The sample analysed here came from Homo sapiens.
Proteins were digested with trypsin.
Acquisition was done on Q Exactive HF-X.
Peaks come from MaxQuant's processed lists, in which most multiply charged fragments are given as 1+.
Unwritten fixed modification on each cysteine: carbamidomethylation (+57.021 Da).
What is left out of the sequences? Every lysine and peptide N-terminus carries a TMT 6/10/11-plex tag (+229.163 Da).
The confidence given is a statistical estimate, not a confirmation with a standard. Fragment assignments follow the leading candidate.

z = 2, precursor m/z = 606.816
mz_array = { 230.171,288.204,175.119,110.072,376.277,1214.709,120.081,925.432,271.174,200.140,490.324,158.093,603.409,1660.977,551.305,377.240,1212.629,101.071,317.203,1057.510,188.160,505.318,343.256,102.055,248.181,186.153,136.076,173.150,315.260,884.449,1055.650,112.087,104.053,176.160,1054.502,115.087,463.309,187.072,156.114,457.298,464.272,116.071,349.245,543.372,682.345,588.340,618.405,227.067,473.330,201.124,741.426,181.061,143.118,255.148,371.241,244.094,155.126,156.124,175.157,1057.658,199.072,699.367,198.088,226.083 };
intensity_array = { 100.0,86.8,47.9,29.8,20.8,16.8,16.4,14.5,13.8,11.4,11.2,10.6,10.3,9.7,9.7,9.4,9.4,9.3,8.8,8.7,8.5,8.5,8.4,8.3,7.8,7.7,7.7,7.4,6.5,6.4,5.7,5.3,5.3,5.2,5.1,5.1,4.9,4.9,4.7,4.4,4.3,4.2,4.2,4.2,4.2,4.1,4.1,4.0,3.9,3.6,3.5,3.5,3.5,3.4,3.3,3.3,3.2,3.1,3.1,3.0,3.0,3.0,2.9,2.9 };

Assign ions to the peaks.
175.12 y1, 288.20 y2, 317.20 b1, 464.27 b2, 551.31 b3, 682.35 b4, 925.43 b6, 158.09 y1-NH3, 271.17 y2-NH3, 1212.63 precursor, 101.07 imm Q, 104.05 imm M, 112.09 imm R-NH3, 120.08 imm F, 230.17 tag ion

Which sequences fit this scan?
SFSMQDLR
Estimated confidence: 99%
Could also be: none in contention

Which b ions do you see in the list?
b1, b2, b3, b4 and b6.